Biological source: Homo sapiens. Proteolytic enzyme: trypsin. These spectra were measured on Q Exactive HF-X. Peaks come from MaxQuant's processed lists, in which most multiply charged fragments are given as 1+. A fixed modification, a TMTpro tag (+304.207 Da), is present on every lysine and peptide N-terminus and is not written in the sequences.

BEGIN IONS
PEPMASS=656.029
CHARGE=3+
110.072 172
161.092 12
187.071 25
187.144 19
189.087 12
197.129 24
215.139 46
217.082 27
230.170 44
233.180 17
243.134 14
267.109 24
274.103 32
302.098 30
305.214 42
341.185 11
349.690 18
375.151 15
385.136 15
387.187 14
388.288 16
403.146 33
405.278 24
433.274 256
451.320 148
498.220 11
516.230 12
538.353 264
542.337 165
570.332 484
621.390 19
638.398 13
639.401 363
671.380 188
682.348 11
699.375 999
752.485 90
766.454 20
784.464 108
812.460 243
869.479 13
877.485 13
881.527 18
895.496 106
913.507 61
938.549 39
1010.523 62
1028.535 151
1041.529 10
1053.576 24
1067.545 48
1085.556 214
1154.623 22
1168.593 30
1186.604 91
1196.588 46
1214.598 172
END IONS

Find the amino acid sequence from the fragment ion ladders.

A neutral mass of 1965.065 Da follows from the precursor at m/z 656.029 with charge 3+.

y series read C-terminus first; origin at water plus a proton (19.018):
y1 451.320: +432.302 = K(+304.21)
y2 538.353: +87.033 = S
y3 639.401: +101.048 = T
y4 752.485: +113.084 = L/I
y5 881.527: +129.042 = E
y6 938.549: +57.022 = G
y7 1053.576: +115.027 = D
y8 1154.623: +101.047 = T
How far from the last y ion to MH+? 811.45 = unidentified residues

b ladder as read from the N-terminus, with a proton (1.007) as the base:
b1 433.274: +432.267 = Q with the terminal +304.21
b2 570.332: +137.058 = H
b3 699.375: +129.043 = E
b4 812.460: +113.085 = L/I
b5 913.507: +101.047 = T
b6 1028.535: +115.028 = D
b7 1085.556: +57.021 = G
b8 1214.598: +129.042 = E

Calculated mass 1965.066 Da; matched peptide QHEITDGEITSK. Caveat: nothing in these steps tells L from I.

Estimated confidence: 0.99
Peak assignments: 110.072: H immonium, 161.092: int. TS-CO, 187.071: int. GE, 187.144: int. IT-CO, 189.087: int. TS, 197.129: int. IT-H2O, 215.139: int. IT, 217.082: int. TD, 243.134: int. EI, 267.109: int. HE, 274.103: int. TDG, 302.098: int. DGE, 305.214: whole tag, 341.185: b3-H2O^2, 387.187: int. ITDG, 403.146: int. TDGE, 405.278: a1, 433.274: b1, 451.320: y1, 538.353: y2, 542.337: a2, 570.332: b2, 621.390: y3-H2O, 639.401: y3, 671.380: a3, 682.348: b3-NH3, 699.375: b3, 752.485: y4, 784.464: a4, 812.460: b4, 881.527: y5, 895.496: b5-H2O, 913.507: b5, 938.549: y6, 1010.523: b6-H2O, 1028.535: b6, 1053.576: y7, 1067.545: b7-H2O, 1085.556: b7, 1154.623: y8, 1186.604: a8, 1196.588: b8-H2O, 1214.598: b8